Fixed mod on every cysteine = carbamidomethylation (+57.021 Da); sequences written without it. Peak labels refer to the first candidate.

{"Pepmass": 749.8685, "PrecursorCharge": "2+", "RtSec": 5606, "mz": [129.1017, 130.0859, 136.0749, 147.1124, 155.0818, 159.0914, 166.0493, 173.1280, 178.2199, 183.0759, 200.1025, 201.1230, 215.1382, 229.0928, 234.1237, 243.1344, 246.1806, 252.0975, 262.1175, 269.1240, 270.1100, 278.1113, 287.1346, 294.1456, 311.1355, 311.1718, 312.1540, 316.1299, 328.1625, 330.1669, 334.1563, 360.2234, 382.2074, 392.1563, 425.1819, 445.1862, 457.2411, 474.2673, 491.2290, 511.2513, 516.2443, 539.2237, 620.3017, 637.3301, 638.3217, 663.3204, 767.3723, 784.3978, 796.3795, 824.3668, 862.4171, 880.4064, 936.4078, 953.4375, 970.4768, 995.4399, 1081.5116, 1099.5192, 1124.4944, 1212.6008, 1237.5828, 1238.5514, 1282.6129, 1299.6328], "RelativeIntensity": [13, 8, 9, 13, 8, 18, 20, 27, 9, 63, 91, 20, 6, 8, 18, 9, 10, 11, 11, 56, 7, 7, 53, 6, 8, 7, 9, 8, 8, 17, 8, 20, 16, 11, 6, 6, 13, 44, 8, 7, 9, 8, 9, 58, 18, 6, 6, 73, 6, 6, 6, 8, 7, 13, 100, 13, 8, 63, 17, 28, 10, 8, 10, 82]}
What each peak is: 147.1124 is y1 +K, 246.1806 is y2 +V, 360.2234 is y3 +N, 474.2673 is y4 +N, 637.3301 is y5 +Y, 784.3978 is y6 +F, 970.4768 is y7 +W, 1099.5192 is y8 +E, 1212.6008 is y9 +L, 1299.6328 is y10 +S, 200.1025 is b2 +AQ, 287.1346 is b3 +S, 129.1017 is y1-H2O, 130.0859 is y1-NH3, 457.2411 is y4-NH3, 620.3017 is y5-NH3, 767.3723 is y6-NH3, 1081.5116 is y8-H2O, 1282.6129 is y10-NH3, 183.0759 is b2-NH3, 269.1240 is b3-H2O, 270.1100 is b3-NH3, 382.2074 is b4-H2O, 511.2513 is b5-H2O, 173.1280 is SL-CO internal, 201.1230 is SL internal, 215.1382 is LE-CO internal, 229.0928 is NN internal, 243.1344 is LE internal, 278.1113 is YN internal, 312.1540 is SLE-H2O internal, 316.1299 is EW internal, 328.1625 is NNV internal, 330.1669 is SLE internal, 334.1563 is WF internal, 392.1563 is YNN internal, 425.1819 is FYN internal, 516.2443 is SLEW internal, 539.2237 is FYNN internal, 136.0749 is imm(Y), 159.0914 is imm(W)
Sequence: AQSLEWFYNNVK, probability 0.99
Modified residues: none
Calculated monoisotopic mass: 1497.7252 Da
Share of listed intensity explained: 82%
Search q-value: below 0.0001
Source protein: Rab effector MyRIP (MYRIP, Q8NFW9)
Protein's organism: Homo sapiens
Neutral mass: 1497.722 Da

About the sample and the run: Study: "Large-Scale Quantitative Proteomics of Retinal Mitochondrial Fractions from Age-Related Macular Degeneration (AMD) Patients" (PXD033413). Species of origin: Homo sapiens. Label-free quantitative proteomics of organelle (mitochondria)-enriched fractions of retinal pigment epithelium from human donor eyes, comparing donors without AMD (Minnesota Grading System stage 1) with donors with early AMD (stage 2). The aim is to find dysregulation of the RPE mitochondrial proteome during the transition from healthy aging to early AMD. Recorded for this sample: material: retinal pigment epithelium, organelle-enriched fraction; clinical group: no AMD (Minnesota Grading System stage 1). Proteins were digested with trypsin. Recorded on Orbitrap Fusion Lumos.